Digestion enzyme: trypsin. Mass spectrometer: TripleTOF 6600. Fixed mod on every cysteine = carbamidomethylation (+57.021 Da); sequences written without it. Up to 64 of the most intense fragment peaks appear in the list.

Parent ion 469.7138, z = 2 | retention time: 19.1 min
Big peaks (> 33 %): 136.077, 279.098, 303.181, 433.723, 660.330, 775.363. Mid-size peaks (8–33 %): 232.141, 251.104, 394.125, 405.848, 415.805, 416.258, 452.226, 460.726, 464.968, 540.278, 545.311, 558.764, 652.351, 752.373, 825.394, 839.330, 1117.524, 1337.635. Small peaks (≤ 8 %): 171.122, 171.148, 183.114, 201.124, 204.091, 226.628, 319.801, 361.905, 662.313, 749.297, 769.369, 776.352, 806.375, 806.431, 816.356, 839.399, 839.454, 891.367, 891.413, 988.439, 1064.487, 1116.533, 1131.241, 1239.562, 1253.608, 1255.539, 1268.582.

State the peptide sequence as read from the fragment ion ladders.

Precursor neutral mass is 937.413 Da (m/z 469.7138, charge state 2+).

From the C-terminus, the y series, with water plus one proton (19.018) as its origin:
y2 232.141: +213.123 = a gap consistent with G + R, or N + V
y3 303.181: +71.040 = A
y4 416.258: +113.077 = L/I
y5 545.311: +129.053 = E
y6 660.330: +115.019 = D
y7 775.363: +115.033 = D
The last y ion falls 163.06 short of MH+, which corresponds to Y

b series from the N-terminal end, starting value H+ (1.007):
b2 279.098: +278.091 = a gap consistent with D + Y, or F + M, or M + M(+15.99)
b3 394.125: +115.027 = D

These singly charged ions give only part of the sequence: YDDELA<213.123>. Read L as L or I.

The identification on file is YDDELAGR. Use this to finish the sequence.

The gap of 213.123 is GR, calculated 213.123.
The whole peptide comes to 937.414 Da, against 937.413 measured.

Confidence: 0.99
Peaks accounted for: 232.141: y2, 303.181: y3, 416.258: y4, 545.311: y5, 660.330: y6, 775.363: y7, 279.098: b2, 394.125: b3, 251.104: a2, 136.077: Y immonium